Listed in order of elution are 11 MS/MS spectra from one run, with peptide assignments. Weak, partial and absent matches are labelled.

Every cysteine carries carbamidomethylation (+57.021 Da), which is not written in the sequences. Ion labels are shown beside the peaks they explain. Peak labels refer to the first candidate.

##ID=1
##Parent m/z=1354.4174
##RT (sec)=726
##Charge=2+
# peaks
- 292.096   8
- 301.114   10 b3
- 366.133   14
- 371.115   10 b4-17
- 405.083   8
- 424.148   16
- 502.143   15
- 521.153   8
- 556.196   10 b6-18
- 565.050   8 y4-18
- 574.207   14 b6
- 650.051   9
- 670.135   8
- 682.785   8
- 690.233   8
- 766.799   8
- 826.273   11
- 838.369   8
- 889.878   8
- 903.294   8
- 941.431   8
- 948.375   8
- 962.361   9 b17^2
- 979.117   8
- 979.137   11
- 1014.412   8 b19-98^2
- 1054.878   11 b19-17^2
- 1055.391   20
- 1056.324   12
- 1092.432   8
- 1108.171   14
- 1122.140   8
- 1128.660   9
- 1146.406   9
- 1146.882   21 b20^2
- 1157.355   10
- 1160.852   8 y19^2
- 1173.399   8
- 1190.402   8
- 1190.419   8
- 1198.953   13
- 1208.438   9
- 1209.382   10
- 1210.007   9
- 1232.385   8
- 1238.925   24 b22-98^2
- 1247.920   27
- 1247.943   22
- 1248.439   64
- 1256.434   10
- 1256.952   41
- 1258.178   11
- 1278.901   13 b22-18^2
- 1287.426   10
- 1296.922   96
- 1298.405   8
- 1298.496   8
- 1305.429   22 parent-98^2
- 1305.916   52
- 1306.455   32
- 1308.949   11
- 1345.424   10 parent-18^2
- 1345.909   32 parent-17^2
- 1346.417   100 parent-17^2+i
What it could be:
1) QGDSADETTAHKT[+79.9663]EEENSDS[+79.9663]DS[+79.9663]D [0.15]
2) QGDSADETTAHKTEEENS[+79.9663]DS[+79.9663]DS[+79.9663]D [0.10]
3) QGDSADETT[+79.9663]AHKTEEENSDS[+79.9663]DS[+79.9663]D [0.10]
4) QGDSADET[+79.9663]TAHKTEEENSDS[+79.9663]DS[+79.9663]D [0.05]
5) something unlisted [0.60]
Positional isomers that this scan does not fully resolve.
Precursor neutral mass: 2706.820 Da

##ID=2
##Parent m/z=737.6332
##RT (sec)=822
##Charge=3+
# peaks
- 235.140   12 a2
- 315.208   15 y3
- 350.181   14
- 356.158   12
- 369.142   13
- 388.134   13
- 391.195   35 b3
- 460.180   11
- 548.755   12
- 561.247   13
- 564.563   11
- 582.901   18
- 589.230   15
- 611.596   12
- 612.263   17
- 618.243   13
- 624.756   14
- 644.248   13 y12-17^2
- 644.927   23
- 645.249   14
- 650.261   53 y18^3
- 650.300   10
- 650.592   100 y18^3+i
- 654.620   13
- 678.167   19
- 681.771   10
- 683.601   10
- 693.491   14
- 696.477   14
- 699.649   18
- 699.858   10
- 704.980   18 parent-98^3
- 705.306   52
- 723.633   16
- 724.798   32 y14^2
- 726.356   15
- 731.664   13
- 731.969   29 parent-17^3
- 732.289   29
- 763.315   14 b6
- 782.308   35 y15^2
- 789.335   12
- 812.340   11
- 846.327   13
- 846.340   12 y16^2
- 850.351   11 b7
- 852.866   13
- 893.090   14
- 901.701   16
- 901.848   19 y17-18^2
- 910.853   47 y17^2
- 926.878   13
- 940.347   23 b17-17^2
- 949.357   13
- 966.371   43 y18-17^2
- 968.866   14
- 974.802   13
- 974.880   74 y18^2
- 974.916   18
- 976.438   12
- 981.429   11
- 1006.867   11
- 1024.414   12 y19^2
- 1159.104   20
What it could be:
1) YVQEQDSGQSGS[+79.9663]PSHNDPAK [0.40]
2) YVQEQDSGQSGSPS[+79.9663]HNDPAK [0.25]
3) YVQEQDSGQS[+79.9663]GSPSHNDPAK [0.10]
4) something unlisted [0.25]
Positional isomers that this scan does not fully resolve.
Precursor neutral mass: 2209.878 Da

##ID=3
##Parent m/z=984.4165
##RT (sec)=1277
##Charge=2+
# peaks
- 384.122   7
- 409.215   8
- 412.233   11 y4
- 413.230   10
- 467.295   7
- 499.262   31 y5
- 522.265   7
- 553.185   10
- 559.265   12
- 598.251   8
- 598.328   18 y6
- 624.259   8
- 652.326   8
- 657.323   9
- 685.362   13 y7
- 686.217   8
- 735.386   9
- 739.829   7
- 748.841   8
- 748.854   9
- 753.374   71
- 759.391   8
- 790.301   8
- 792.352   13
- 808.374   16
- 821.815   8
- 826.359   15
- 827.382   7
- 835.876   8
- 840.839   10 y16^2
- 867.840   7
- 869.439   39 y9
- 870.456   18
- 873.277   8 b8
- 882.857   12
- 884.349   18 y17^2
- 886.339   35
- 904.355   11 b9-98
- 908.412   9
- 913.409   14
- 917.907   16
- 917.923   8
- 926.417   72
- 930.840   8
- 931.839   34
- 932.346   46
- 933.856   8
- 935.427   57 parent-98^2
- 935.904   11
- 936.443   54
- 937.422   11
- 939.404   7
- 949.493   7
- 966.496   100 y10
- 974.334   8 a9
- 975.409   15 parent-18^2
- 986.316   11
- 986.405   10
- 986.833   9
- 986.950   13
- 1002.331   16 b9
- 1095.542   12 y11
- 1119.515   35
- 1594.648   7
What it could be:
1) SLSSTS[+79.9663]DDEPPSSVSHGAK [0.40]
2) SLSS[+79.9663]TSDDEPPSSVSHGAK [0.35]
3) SLSST[+79.9663]SDDEPPSSVSHGAK [0.15]
Positional isomers that this scan does not fully resolve.
Precursor neutral mass: 1966.818 Da

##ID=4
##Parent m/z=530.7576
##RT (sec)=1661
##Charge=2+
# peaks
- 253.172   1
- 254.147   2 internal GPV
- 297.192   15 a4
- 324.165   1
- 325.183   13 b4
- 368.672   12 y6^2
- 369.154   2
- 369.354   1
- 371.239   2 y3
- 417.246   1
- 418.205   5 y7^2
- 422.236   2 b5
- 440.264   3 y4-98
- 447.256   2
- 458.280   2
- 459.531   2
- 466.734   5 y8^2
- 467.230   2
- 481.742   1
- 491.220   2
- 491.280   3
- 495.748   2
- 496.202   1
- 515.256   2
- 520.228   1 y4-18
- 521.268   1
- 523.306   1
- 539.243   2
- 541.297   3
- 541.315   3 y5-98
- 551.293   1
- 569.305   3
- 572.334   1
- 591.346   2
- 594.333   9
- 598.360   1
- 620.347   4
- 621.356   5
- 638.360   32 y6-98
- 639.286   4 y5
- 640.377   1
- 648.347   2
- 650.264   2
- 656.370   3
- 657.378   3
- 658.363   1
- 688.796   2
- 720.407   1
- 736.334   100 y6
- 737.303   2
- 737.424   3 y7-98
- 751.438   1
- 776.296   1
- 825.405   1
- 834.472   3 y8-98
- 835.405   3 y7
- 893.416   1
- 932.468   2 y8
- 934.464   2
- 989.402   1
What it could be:
1) AGPVPTS[+79.9663]PVR [0.90]
2) AGPVPT[+79.9663]SPVR [0.10]
Positional isomers that this scan does not fully resolve.
PTMs: phosphorylation on S7; Elemental formula: C43H74N13O16P; Cleavages seen: 5 of 9; Precursor neutral mass: 1059.501 Da

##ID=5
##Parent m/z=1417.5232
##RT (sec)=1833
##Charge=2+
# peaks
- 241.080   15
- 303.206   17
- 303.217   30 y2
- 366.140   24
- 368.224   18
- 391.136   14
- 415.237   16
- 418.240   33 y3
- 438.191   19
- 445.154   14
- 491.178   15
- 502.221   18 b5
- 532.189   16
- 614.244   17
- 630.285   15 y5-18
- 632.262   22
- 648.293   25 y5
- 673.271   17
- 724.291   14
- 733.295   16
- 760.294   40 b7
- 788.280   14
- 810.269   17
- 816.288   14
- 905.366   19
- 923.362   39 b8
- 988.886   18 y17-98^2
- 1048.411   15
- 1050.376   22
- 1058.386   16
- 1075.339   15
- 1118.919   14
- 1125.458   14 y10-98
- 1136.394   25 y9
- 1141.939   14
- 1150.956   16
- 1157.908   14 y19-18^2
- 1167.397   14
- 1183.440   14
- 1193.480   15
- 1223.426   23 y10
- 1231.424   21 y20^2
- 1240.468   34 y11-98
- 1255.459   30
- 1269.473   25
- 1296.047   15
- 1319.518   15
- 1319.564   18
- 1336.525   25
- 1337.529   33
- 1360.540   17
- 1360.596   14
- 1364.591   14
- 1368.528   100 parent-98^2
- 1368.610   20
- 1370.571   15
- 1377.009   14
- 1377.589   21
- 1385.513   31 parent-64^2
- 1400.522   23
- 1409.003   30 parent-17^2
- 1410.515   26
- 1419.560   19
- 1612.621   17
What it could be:
1) SIGDEEEYDTDEIDSSSM[+15.9949]S[+79.9663]DDDRK [0.60]
2) SIGDEEEYDTDEIDSSS[+79.9663]M[+15.9949]SDDDRK [0.10]
3) SIGDEEEYDTDEIDSS[+79.9663]SM[+15.9949]SDDDRK [0.05]
4) something unlisted [0.25]
Positional isomers that this scan does not fully resolve.
Precursor neutral mass: 2833.032 Da

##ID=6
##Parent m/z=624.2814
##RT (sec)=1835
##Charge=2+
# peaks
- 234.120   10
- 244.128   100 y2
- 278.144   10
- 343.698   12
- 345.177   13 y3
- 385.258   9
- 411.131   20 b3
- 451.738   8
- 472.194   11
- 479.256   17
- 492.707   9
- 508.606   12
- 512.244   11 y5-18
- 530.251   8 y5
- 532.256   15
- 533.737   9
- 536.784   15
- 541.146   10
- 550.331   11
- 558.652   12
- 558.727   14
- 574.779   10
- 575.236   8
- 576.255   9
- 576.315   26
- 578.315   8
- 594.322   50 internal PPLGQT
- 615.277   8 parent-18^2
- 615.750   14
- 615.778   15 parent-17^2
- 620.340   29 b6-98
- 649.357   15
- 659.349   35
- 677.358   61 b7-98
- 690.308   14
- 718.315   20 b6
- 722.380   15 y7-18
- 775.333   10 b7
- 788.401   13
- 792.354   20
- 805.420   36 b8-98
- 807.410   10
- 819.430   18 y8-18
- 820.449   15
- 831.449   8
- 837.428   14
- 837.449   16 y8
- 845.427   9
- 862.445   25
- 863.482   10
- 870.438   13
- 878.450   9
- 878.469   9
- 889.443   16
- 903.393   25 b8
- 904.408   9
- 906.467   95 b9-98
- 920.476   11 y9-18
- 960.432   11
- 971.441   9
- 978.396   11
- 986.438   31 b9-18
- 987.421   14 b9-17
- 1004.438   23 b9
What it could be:
1) T[+79.9663]QTPPLGQTPQ [0.55]
2) TQT[+79.9663]PPLGQTPQ [0.45]
Positional isomers that this scan does not fully resolve.
Precursor neutral mass: 1246.548 Da

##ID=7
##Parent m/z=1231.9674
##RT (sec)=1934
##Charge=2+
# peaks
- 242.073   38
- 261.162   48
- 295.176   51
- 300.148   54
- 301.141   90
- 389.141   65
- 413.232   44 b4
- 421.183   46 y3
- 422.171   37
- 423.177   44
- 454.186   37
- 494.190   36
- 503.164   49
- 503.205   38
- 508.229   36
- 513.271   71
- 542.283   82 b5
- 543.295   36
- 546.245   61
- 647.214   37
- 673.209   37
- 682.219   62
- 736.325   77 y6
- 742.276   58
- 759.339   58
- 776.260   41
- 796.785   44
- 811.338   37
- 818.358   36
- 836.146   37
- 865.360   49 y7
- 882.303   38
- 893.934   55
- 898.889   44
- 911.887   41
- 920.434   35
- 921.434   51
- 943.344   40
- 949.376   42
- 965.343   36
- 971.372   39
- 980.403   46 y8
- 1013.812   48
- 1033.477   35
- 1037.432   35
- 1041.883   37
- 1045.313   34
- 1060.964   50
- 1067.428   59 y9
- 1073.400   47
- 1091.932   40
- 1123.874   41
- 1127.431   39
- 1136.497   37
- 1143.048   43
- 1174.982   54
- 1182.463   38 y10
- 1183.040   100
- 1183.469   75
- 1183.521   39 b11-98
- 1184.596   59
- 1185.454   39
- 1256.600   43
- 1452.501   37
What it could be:
1) LAVEEEDS[+79.9663]QAEDSDEDSLCNK [0.90]
PTMs: phosphorylation on S8; Elemental formula: C93H148N25O49PS; Cleavages seen: 8 of 20; Precursor neutral mass: 2461.920 Da

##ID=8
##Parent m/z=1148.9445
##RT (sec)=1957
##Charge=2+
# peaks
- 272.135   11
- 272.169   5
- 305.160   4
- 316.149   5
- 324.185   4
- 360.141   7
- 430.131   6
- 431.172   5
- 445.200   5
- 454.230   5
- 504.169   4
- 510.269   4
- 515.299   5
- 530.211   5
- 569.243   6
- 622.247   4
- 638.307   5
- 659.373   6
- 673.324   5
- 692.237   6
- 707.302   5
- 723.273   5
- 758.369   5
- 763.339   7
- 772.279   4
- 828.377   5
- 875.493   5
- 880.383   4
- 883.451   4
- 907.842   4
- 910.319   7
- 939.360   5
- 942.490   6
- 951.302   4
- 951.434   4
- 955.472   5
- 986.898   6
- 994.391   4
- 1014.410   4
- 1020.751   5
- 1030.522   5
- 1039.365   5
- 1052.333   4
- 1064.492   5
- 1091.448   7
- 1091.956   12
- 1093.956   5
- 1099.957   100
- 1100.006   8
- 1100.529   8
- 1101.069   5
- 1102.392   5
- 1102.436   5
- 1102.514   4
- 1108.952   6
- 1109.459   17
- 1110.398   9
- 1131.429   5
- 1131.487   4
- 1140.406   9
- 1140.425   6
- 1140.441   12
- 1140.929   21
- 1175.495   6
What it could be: unidentified
Precursor neutral mass: 2295.874 Da

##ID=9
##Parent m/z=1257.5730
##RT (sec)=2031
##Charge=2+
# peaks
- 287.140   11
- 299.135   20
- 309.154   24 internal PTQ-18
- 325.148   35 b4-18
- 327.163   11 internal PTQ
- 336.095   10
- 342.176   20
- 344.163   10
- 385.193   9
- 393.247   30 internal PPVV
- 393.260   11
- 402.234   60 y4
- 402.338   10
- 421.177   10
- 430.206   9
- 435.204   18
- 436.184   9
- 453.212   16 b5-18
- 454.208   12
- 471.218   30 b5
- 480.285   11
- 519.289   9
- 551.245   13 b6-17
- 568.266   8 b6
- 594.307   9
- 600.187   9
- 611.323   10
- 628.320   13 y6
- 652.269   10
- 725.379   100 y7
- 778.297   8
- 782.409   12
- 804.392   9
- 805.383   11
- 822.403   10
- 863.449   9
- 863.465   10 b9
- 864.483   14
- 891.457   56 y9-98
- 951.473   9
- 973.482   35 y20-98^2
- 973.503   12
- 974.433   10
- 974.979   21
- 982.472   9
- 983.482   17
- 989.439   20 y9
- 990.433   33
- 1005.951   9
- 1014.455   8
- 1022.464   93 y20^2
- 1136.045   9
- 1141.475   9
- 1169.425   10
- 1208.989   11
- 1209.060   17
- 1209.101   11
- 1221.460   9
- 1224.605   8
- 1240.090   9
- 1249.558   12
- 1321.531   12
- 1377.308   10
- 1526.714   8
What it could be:
1) SGPTQPPVVSSTNEGSPS[+79.9663]PPEPTGK [0.90]
PTMs: phosphorylation on S18; Elemental formula: C103H165N28O43P; Cleavages seen: 7 of 24; Precursor neutral mass: 2513.131 Da

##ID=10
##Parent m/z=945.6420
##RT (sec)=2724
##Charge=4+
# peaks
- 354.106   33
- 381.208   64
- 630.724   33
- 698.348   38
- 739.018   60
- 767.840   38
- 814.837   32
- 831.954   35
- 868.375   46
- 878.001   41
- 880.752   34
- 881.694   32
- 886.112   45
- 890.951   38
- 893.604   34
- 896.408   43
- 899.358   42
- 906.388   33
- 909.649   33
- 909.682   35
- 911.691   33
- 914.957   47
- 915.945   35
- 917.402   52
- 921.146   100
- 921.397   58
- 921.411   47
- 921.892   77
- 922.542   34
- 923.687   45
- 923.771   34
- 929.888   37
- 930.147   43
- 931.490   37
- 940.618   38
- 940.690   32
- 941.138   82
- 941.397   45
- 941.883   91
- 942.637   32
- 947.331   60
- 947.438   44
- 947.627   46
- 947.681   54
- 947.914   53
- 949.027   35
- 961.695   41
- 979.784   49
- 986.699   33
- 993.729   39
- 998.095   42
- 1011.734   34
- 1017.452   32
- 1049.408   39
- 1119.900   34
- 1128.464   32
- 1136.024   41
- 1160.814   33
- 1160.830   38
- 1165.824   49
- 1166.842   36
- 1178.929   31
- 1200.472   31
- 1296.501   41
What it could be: not identified
Precursor neutral mass: 3778.539 Da

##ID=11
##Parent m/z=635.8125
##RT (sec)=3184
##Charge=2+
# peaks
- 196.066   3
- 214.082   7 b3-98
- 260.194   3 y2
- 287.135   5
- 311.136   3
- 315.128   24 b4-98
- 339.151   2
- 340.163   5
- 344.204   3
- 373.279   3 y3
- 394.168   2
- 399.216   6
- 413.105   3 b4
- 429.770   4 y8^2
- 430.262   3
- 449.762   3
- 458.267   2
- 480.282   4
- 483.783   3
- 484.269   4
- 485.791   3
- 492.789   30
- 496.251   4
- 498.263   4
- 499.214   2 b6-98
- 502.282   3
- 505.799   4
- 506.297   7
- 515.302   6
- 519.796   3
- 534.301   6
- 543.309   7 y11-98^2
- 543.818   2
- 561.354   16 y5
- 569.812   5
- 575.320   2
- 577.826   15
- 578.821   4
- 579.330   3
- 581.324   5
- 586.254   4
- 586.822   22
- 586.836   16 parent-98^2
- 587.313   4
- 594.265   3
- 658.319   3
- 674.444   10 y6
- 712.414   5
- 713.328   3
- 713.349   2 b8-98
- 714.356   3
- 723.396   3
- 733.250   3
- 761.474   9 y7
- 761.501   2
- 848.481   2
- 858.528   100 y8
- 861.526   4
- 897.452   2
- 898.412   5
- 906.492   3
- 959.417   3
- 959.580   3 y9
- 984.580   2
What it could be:
1) SGS[+79.9663]TPSITSLIK [0.75]
2) S[+79.9663]GSTPSITSLIK [0.20]
Positional isomers that this scan does not fully resolve.
Precursor neutral mass: 1269.610 Da

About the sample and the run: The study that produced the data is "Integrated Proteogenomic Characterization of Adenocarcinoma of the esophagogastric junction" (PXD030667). Sample: Homo sapiens. Digestion was done with trypsin. Instrument used: autoflex.